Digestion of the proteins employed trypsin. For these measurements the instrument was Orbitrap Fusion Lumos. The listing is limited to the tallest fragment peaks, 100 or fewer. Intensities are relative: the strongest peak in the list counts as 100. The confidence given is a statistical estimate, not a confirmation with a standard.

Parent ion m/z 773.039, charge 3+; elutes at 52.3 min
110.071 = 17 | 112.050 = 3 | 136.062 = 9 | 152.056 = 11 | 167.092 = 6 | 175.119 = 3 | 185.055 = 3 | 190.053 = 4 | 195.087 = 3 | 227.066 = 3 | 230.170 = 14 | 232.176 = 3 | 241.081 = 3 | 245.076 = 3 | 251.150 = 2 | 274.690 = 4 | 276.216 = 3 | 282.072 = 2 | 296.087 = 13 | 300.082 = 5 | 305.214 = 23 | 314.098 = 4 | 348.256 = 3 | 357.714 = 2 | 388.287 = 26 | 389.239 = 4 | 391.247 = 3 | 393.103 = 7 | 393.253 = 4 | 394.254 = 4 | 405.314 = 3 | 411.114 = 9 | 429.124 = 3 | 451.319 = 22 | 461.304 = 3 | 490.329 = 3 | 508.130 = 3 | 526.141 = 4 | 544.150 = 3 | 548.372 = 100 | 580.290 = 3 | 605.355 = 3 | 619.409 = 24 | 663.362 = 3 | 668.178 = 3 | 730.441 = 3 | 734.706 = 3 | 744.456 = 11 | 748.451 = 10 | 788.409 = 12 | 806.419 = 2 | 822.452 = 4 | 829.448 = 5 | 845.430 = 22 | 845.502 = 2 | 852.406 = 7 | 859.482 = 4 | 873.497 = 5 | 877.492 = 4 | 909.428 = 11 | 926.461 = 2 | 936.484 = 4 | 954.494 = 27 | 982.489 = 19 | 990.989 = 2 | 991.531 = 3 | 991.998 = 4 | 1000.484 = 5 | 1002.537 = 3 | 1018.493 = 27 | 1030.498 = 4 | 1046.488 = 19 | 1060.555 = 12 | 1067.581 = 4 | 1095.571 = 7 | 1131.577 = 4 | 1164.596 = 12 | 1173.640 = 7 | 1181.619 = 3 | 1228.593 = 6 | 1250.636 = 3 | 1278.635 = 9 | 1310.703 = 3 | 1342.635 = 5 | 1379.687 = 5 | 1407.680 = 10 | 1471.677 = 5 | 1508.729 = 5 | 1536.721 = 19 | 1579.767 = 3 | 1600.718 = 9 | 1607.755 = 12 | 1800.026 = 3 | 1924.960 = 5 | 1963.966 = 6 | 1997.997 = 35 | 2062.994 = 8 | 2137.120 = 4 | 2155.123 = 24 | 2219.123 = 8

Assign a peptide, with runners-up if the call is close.
[+42.0106]-M[+15.9949]DDK[+304.2071]GHLS[+79.9663]NEEAPK[+304.2071]
Reliability: 0.99
Alternative assignments: none in contention

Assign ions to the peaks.
451.32 y1; 548.37 y2; 274.69 y2^2+; 619.41 y3; 748.45 y4; 877.49 y5; 991.53 y6; 190.05 b1; 852.41 b4; 909.43 b5; 1046.49 b6; 580.29 b7^2+; 730.44 y4-H2O; 859.48 y5-H2O; 1060.56 y7-H3PO4; 1173.64 y8-H3PO4; 1310.70 y9-H3PO4; 1800.03 y11-H3PO4; 241.08 b2-CH4SO; 788.41 b4-CH4SO; 845.43 b5-CH4SO; 982.49 b6-CH4SO; 1095.57 b7-CH4SO; 1228.59 b8-H3PO4; 1342.64 b9-H3PO4; 1471.68 b10-H3PO4; 1600.72 b11-H3PO4; 1018.49 a6; 605.36 int. DK[+304.2071]G; 663.36 int. DDK[+304.2071]; 110.07 immonium H; 305.21 tag ion

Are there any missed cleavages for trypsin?
The count is 1, after K4.